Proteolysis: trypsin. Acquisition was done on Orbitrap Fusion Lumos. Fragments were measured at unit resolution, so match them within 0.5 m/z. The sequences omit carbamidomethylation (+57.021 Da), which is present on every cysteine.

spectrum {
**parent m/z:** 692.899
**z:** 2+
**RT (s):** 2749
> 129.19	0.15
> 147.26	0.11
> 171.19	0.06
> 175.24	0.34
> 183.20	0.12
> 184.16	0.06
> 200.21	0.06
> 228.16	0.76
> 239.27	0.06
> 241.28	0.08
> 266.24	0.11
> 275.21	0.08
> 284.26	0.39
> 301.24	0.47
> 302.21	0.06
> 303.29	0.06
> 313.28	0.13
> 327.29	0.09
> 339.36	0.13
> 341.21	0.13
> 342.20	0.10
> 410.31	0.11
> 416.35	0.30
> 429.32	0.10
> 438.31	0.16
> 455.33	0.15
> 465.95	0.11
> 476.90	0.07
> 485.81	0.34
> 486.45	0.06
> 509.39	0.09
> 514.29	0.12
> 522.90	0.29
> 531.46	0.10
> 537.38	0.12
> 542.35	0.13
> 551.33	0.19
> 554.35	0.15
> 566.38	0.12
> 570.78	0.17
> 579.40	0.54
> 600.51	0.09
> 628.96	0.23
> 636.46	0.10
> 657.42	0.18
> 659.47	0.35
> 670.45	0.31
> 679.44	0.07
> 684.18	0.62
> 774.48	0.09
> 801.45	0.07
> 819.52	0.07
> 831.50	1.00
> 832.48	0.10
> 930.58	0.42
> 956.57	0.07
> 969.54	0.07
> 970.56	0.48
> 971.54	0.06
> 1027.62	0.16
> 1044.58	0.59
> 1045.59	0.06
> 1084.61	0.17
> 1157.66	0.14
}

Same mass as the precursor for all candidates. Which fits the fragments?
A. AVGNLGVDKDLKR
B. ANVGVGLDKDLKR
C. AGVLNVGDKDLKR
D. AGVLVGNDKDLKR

Answer: C, AGVLNVGDKDLKR. Matches (b and y ions) = 16 for A, 10 for B, 21 for C and 16 for D.

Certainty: almost certain, 99%
Ions assigned: 831.50: y7; 228.16: b3; 684.18: parent-H2O++; 1044.58: y9; 579.40: y10++; 930.58: y8; 659.47: y5; 175.24: y1; 416.35: y3; 522.90: y9++; 628.96: y11++; 657.42: y12++; 438.31: b5-NH3; 1027.62: y9-NH3; 455.33: b5; 554.35: b6; 129.19: b2; 1157.66: y10; 313.28: a4; 341.21: b4; 537.38: b6-NH3; 514.29: y4-NH3; 465.95: y8++; 531.46: y4; 832.48: y7 13C; 774.48: y6; 969.54: b10; 1045.59: y9 13C; 200.21: a3; 303.29: y2